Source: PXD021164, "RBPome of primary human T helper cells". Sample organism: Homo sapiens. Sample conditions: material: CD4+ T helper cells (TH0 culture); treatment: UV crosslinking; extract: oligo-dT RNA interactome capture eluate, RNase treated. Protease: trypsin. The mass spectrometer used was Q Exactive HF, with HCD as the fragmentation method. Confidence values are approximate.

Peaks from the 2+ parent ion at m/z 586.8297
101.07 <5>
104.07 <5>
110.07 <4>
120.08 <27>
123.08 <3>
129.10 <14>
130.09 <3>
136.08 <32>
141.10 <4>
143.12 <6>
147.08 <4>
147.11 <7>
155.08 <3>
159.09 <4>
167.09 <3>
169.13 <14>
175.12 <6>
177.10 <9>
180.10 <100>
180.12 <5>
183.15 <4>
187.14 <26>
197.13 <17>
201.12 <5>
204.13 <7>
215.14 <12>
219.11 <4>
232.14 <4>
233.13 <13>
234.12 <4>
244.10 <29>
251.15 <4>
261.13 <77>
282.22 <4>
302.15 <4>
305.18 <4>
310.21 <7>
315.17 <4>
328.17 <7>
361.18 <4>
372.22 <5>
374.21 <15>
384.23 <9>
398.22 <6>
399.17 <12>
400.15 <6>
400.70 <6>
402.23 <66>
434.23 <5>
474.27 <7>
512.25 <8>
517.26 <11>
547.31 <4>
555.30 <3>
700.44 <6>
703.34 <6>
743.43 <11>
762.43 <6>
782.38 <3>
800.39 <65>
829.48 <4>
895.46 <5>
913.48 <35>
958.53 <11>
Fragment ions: 175.12: y1, 361.18: y2, 474.27: y3, 700.44: y5, 829.48: y6, 958.53: y7, 215.14: b2, 197.13: b2-18, 187.14: a2
Best hit: TLEEILLE[Carbamidomethyl]R (possible, 40%)
Measured neutral mass: 1171.645 Da